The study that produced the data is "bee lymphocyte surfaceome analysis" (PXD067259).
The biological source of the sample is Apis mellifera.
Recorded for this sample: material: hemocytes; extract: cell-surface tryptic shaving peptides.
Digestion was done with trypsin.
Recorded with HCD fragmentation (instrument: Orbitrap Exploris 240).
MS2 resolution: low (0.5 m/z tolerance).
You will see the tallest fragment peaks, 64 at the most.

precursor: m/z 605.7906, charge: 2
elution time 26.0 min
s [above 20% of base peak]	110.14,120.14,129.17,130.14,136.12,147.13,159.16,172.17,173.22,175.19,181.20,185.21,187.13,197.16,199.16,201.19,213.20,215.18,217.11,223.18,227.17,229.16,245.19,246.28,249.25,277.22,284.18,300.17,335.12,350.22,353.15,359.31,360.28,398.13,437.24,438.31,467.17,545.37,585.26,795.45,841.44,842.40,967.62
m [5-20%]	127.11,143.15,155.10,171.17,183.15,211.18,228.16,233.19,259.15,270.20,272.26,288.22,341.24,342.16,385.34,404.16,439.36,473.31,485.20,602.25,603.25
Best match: EDGNSYWLVK
Assignment confidence: 0.99
Lower-ranked matches: -
Modifications: none | Chemical formula: C55H79N13O18 | Monoisotopic mass: 1209.5666 Da | Explained intensity: 37% | Bonds covered: 6 of 9
Peak labels: 129.17: y1-H2O; 136.12: immonium Y; 147.13: y1; 159.16: immonium W; 217.11: a2; 227.17: b2-H2O; 229.16: y2-NH3; 245.19: b2; 246.28: y2; 284.18: b3-H2O; 341.24: y3-H2O; 359.31: y3; 360.28: y3 isotope; 398.13: b4-H2O; 485.20: b5-H2O; 545.37: y4; 795.45: y6